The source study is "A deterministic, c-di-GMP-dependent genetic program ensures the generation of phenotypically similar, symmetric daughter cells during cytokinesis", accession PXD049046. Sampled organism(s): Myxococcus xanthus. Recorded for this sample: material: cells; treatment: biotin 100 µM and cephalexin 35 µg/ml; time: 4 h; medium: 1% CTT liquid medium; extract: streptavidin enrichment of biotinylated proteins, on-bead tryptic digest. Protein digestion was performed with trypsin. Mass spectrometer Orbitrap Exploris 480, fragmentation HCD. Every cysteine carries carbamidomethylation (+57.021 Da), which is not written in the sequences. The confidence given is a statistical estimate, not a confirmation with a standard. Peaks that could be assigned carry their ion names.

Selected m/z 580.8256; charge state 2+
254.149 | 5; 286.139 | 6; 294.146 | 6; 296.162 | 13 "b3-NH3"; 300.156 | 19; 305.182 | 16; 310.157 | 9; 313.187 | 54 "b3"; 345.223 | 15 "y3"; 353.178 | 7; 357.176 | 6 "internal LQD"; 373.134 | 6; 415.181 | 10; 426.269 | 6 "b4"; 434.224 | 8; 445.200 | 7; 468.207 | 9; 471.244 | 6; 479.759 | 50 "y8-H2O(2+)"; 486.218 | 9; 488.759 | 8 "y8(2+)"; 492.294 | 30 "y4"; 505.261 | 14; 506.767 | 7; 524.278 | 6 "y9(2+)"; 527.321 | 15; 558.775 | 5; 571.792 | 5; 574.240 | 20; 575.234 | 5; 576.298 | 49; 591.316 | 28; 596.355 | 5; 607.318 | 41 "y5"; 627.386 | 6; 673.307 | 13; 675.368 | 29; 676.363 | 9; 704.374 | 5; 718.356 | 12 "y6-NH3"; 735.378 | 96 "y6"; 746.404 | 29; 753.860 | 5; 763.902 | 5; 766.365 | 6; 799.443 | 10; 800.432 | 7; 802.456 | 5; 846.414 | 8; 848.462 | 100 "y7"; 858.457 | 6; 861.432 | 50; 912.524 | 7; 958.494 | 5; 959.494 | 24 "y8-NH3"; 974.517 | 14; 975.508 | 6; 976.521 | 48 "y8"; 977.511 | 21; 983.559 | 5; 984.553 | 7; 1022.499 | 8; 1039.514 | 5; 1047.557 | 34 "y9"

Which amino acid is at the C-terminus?
Residue: arginine (R).

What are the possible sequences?
IAQLQDFVAR (99%)

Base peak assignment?
m/z 848.462 is assigned as y7, that is, the last 7 residues (LQDFVAR), charge 1+.

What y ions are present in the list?
y3, y4, y5, y6, y7, y8 and y9.